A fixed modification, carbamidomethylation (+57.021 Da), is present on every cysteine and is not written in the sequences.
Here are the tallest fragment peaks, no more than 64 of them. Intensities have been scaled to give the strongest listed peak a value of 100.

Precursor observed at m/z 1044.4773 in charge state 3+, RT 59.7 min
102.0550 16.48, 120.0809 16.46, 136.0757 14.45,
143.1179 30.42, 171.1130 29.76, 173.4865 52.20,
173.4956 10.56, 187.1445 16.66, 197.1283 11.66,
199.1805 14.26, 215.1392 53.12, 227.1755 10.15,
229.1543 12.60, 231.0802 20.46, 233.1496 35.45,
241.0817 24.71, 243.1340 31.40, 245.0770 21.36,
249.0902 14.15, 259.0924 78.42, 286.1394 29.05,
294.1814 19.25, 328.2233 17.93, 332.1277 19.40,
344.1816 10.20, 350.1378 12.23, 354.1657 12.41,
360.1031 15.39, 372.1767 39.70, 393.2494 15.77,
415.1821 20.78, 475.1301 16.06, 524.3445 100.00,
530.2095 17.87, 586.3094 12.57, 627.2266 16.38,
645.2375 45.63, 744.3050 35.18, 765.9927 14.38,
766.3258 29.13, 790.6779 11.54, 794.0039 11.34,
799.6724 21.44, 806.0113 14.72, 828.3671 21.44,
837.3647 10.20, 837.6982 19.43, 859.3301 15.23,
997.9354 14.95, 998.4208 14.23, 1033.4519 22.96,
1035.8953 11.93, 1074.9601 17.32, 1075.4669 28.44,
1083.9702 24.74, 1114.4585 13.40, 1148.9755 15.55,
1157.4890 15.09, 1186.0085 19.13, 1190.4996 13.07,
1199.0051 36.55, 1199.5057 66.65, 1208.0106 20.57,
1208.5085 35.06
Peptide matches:
1. VADEDDVDNEEAALLHEEATM(ox)TIEELLT | highly likely, 90%
Calculated monoisotopic mass: 3130.4024 Da
Mass error: +2.5 ppm
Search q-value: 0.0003
Organism: Homo sapiens
Specificity: one end was not made by the enzyme
Peak annotations: 102.06 y1-H2O, 143.12 a2, 171.11 b2, 199.18 int. LL-CO, 215.14 y2-H2O, 227.18 int. LL, 231.08 int. TM(ox)-H2O, 233.15 y2, 241.08 int. EE-H2O, 243.13 int. IE, 245.08 int. DE, 249.09 int. TM(ox), 259.09 int. EE, 286.14 b3, 328.22 y3-H2O, 332.13 int. TM(ox)T-H2O, 344.18 int. TIE, 350.14 int. TM(ox)T, 354.17 int. IEE-H2O, 360.10 int. DED, 372.18 int. IEE, 415.18 b4, 475.13 int. DEDD, 530.21 b5, 586.31 y5-H2O, 627.23 b6-H2O, 645.24 b6, 744.31 b7, 859.33 b8, 997.94 b18 2+, 1033.45 b19 2+, 1074.96 b20-H2O 2+, 1075.47 b20-H2O 2+ iso1, 1083.97 b20 2+, 1148.98 b21-NH3 2+, 1157.49 b21 2+, 1199.01 b22-H2O 2+, 1199.51 b22-NH3 2+, 1208.01 b22 2+, 1208.51 b22 2+ iso1

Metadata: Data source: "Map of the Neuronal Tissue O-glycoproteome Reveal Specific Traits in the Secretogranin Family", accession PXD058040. Species sampled: Homo sapiens. Recorded for this sample: strain: SH-SY5Y; material: conditioned culture medium (secretome); genotype: wild type; medium: serum-free RPMI. Proteins were digested with trypsin. The spectra come from Orbitrap Fusion, and fragmentation was by HCD.